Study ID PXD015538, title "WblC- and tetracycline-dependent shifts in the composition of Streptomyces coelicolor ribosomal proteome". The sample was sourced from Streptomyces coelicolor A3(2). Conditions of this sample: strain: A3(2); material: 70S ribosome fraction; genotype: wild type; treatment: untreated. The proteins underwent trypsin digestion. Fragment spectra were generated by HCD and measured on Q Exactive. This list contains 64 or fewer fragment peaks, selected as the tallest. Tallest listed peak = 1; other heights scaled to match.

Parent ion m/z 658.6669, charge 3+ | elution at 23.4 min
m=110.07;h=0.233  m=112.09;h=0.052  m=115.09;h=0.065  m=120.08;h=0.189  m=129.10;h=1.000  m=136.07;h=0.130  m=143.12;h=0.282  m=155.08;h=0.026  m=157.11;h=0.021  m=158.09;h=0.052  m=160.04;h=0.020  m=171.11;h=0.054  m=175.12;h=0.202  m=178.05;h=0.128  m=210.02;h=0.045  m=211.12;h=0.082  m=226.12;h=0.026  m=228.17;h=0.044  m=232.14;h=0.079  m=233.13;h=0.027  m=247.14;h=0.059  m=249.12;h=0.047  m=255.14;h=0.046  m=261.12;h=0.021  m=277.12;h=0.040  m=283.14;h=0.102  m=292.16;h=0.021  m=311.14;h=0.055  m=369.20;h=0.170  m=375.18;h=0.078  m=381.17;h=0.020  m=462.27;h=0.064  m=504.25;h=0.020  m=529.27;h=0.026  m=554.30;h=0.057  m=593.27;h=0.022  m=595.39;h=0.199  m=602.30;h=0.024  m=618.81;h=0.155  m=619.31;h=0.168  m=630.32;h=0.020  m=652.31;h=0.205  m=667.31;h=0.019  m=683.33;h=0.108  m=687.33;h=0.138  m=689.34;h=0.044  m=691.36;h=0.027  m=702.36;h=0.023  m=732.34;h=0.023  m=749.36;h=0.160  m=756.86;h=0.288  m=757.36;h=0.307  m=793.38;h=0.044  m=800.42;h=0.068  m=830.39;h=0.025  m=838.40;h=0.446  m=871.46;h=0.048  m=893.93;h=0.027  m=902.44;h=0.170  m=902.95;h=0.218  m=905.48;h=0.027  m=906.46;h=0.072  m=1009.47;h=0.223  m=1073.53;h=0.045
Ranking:
1. AVKYFEARPYPPGEHGR: 0.99
Modified residues: none | Elemental formula: C91H132N26O24 | Precursor mass error: -6.0 ppm | Explained intensity: 65% | Backbone bonds with an ion: 11 of 16 | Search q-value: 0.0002 | From protein: Small ribosomal subunit protein uS4 (rpsD, Q9KXP5) | Residues: 23-39 | Neutral mass: 1972.979 Da | Stretches of unproven order: A1-V2, A7-R8, P9-Y10, P12-E14
Assigned peaks: 838.40 y14++; 757.36 y13++ M+1; 756.86 y13++; 143.12 a2; 110.07 immonium H; 1009.47 y9; 902.95 y15++ M+1; 652.31 y6; 175.12 y1; 120.08 immonium F; 369.20 y3; 902.44 y15++; 619.31 y11++ M+1; 749.36 y7; 618.81 y11++; 136.07 immonium Y; 683.33 y12++; 283.14 int(YF-CO); 232.14 y2; 375.18 y7++; 462.27 b4; 311.14 int(YF); 171.11 b2; 158.09 y1-NH3; 112.09 immonium R-NH3; 249.12 int(FE-CO); 228.17 int(VK); 277.12 int(FE); 893.93 y15-NH3++; 233.13 int(PY-CO); 155.08 int(PG); 732.34 y7-NH3; 157.11 y1-H2O; 261.12 int(PY); 292.16 int(KY); 381.17 int(PPGE); 504.25 int(FEAR)